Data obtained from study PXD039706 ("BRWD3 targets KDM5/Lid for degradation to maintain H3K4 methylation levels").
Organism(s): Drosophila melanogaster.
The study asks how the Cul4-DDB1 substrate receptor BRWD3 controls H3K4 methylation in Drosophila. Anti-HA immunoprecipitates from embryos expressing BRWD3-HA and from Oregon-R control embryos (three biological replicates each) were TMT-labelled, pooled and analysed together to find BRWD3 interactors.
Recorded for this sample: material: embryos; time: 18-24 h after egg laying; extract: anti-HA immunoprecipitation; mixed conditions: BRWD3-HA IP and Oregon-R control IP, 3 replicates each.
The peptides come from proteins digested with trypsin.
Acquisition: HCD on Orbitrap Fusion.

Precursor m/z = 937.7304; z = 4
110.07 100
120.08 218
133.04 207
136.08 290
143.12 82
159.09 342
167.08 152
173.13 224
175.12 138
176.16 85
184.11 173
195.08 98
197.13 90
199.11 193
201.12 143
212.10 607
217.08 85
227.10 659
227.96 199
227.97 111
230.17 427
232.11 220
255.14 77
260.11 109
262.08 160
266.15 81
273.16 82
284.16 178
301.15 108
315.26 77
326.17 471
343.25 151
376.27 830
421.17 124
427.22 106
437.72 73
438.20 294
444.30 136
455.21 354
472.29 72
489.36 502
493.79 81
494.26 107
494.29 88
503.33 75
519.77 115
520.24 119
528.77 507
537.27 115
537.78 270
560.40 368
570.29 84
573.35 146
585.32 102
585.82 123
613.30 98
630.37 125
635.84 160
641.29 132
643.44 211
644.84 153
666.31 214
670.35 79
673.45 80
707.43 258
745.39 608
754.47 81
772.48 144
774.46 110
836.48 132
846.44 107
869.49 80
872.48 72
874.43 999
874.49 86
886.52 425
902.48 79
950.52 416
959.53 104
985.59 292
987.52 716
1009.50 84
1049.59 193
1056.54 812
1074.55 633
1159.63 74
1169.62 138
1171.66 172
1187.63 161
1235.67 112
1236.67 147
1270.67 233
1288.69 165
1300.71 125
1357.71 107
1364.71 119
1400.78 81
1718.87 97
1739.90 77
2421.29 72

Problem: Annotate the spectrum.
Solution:
- 376.27: y1 +K(tmt)
- 489.36: y2 +L
- 560.40: y3 +A
- 707.43: y4 +M(ox)
- 836.48: y5 +E
- 950.52: y6 +N
- 1049.59: y7 +V
- 1235.67: y8 +W
- 1364.71: y9 +E
- 343.25: b1 +(tmt)-L
- 444.30: b2 +T
- 573.35: b3 +E
- 630.37: b4 +G
- 745.39: b5 +D
- 874.43: b6 +E
- 987.52: b7 +L
- 1074.55: b8 +S
- 1187.63: b9 +L
- 1288.69: b10 +T
- 643.44: y4-CH4SO
- 772.48: y5-CH4SO
- 886.52: y6-CH4SO
- 985.59: y7-CH4SO
- 1171.66: y8-CH4SO
- 1300.71: y9-CH4SO
- 1056.54: b8-H2O
- 1169.62: b9-H2O
- 1270.67: b10-H2O
- 315.26: a1
- 846.44: a6
- 959.53: a7
- 173.13: internal-LS-CO
- 184.11: internal-PN-CO
- 197.13: internal-VP
- 199.11: internal-PE-CO
- 201.12: internal-LS
- 212.10: internal-PN
- 227.10: internal-PE
- 232.11: internal-C(cam)V-CO
- 260.11: internal-C(cam)V
- 262.08: internal-TC(cam)
- 301.15: internal-VGSG
- 326.17: internal-PEV
- 438.20: internal-PNPE
- 455.21: internal-PEVE
- 537.27: internal-PNPEV
- 641.29: internal-PEVEW
- 666.31: internal-PNPEVE
- 133.04: imm C(cam)
- 159.09: imm W
- 230.17: whole tag
- 1236.67: y8 M+1

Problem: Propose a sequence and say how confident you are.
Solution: (tmt)-LTEGDELSLTC(cam)VGSGVPNPEVEWVNEM(ox)ALK(tmt), probability 0.99

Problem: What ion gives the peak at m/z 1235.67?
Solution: mz=1235.67; ion=y8; description=the last 8 residues (WVNEMALK), charge 1+

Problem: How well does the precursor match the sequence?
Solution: Referenced to the computed m/z of 937.7270, the error is +3.6 ppm.